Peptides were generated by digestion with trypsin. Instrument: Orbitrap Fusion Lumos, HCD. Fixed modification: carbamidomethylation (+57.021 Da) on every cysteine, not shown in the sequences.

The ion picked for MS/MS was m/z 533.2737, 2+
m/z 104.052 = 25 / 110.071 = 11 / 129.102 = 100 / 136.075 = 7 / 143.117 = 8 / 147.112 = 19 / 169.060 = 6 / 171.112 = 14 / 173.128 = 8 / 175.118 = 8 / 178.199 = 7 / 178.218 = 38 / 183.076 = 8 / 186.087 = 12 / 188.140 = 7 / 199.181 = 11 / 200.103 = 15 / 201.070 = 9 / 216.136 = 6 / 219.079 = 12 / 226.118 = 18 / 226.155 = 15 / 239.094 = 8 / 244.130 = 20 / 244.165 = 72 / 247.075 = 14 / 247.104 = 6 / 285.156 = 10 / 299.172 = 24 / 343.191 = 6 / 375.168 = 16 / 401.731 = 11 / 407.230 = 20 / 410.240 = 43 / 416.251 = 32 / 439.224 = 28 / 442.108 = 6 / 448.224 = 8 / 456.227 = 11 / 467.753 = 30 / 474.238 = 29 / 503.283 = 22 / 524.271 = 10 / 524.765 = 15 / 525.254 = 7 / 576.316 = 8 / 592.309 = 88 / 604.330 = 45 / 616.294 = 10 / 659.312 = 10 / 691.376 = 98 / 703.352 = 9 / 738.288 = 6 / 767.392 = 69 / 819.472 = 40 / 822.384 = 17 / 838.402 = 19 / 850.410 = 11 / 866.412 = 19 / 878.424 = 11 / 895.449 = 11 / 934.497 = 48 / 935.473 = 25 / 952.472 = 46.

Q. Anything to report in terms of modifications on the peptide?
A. None.

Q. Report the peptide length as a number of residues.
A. Residue count: 9.

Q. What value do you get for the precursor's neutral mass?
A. Neutral mass = 2 × (m/z − 1.00728) = 1064.533 Da.

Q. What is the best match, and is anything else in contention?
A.
1. MDKVGQYPK (firm)

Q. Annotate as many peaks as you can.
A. 104.052 M immonium; 129.102 y1-H2O; 136.075 Y immonium; 147.112 y1; 186.087 GQ internal; 216.136 DK-CO internal; 219.079 a2; 226.155 y2-H2O; 244.130 DK internal; 244.165 y2; 247.075 b2; 285.156 VGQ internal; 375.168 b3; 401.731 y7-NH3²⁺; 407.230 y3; 410.240 y7²⁺; 456.227 b4-H2O; 467.753 y8²⁺; 474.238 b4; 524.271 prec-H2O²⁺; 524.765 prec-NH3²⁺; 592.309 y5; 659.312 b6; 691.376 y6; 819.472 y7; 822.384 b7; 934.497 y8

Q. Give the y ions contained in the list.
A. y1, y2, y3, y5, y6, y7 and y8.

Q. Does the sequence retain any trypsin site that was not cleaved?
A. Missed cleavages: 1; C-terminal to K3.

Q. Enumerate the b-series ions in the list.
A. b2, b3, b4, b6 and b7.